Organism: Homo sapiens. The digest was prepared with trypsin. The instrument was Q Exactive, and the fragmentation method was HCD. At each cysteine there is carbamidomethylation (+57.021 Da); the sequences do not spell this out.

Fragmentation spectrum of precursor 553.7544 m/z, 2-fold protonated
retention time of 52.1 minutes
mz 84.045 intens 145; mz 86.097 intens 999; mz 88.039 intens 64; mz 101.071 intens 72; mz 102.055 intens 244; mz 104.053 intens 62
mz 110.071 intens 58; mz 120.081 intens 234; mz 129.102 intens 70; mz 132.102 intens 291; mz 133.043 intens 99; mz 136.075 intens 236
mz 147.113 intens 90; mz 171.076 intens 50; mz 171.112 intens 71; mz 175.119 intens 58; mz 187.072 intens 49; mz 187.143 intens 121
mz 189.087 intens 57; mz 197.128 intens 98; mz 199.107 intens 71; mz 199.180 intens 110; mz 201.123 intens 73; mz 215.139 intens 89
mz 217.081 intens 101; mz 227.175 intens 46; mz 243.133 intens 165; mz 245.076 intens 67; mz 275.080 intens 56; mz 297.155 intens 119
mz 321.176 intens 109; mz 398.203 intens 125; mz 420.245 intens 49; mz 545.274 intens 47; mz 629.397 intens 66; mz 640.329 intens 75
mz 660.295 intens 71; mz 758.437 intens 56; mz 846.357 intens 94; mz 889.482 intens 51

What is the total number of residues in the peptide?
A total of 10 residues.

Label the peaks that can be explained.
- 132.102: y1
- 199.107: b2
- 398.203: b4
- 545.274: b5
- 660.295: b6
- 846.357: b8
- 243.133: y2-H2O
- 171.112: a2
- 187.072: internal-DA
- 217.081: internal-DE-CO
- 245.076: internal-DE
- 297.155: internal-PAQ
- 84.045: imm(E-H2O)
- 86.097: imm(L/I)
- 88.039: imm(D)
- 101.071: imm(Q)
- 102.055: imm(E)
- 120.081: imm(F)

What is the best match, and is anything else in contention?
#1 TPAQFDADEL - 0.99

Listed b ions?
b2, b4, b5, b6 and b8.